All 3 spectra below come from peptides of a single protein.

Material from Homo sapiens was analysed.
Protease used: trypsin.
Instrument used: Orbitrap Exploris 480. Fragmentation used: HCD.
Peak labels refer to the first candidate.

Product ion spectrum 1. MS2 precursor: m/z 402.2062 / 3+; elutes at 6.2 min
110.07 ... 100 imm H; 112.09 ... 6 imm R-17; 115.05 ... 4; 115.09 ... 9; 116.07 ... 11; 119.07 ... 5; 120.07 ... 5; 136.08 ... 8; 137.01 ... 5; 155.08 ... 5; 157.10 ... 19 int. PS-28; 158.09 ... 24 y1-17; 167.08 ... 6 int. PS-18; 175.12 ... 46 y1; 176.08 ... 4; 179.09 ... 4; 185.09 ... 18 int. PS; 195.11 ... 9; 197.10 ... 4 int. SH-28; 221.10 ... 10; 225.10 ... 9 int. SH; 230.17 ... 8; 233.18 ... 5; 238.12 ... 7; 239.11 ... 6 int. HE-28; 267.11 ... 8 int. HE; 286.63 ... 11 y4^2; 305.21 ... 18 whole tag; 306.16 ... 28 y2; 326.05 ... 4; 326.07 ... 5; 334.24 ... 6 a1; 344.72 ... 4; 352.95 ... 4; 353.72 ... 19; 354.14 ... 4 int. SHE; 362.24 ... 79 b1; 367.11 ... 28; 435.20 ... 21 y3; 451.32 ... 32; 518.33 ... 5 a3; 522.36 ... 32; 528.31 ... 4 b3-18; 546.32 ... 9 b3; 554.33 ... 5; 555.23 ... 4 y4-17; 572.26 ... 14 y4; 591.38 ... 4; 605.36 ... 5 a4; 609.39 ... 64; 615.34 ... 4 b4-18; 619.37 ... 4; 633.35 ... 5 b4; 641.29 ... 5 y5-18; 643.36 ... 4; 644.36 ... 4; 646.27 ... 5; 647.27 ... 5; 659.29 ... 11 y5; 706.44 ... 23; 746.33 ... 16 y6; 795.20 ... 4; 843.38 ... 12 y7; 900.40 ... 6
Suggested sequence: [TMTpro]-GPSSHEMR [near certain, 99%]

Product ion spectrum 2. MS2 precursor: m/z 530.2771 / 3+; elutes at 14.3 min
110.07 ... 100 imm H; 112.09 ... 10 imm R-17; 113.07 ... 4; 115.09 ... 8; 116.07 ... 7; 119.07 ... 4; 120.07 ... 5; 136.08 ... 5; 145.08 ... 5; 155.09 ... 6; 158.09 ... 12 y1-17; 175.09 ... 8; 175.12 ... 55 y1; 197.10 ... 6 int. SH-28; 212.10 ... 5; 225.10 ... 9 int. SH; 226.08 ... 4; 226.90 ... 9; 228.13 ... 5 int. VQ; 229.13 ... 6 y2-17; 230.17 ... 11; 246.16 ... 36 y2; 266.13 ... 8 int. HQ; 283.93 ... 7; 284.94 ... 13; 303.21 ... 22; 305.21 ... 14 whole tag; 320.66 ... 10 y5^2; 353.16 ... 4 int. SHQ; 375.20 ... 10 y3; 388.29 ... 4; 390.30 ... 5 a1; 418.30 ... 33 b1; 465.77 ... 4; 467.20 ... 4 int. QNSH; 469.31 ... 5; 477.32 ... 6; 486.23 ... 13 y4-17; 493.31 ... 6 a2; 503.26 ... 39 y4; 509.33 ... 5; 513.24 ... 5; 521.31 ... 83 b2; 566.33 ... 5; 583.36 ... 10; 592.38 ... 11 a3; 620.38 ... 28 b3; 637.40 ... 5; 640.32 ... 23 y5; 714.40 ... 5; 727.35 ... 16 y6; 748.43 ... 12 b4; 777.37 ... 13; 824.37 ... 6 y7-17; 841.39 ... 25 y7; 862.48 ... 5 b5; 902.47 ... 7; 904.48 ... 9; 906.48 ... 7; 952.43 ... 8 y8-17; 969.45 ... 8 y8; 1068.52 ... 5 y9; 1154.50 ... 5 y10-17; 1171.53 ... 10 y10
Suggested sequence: [TMTpro]-LCVQNSHQEAR [near certain, 99%]

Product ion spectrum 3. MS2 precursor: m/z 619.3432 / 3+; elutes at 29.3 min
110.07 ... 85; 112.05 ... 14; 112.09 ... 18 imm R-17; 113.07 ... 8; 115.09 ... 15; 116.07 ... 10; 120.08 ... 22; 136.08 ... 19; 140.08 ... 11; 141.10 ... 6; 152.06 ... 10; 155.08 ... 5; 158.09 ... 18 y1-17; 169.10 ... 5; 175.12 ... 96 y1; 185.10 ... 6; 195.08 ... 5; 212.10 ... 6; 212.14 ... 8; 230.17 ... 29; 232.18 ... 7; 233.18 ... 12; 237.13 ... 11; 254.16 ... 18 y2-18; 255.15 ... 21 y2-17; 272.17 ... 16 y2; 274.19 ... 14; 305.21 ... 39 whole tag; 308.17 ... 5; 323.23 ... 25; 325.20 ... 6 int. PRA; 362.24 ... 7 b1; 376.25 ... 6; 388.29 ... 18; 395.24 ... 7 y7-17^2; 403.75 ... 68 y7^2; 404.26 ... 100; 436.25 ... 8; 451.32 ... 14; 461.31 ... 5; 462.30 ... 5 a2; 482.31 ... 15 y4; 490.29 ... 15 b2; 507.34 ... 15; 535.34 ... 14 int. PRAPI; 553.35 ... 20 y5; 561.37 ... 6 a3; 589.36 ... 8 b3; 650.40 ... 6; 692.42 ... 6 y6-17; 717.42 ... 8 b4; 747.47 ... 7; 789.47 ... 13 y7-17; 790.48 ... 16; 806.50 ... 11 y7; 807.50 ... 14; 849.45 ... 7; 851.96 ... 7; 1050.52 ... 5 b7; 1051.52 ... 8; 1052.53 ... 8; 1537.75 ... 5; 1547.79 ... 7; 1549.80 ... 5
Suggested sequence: [TMTpro]-GQVQMSDPRAPIPR [near certain, 99%]

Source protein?
Cleavage stimulation factor subunit 2 tau variant (CSTF2T, Q9H0L4).

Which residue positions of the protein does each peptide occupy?
LCVQNSHQEAR (149-159), GQVQMSDPRAPIPR (303-316), GPSSHEMR (374-381).

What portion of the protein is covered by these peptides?
33 out of 616 residues (5%).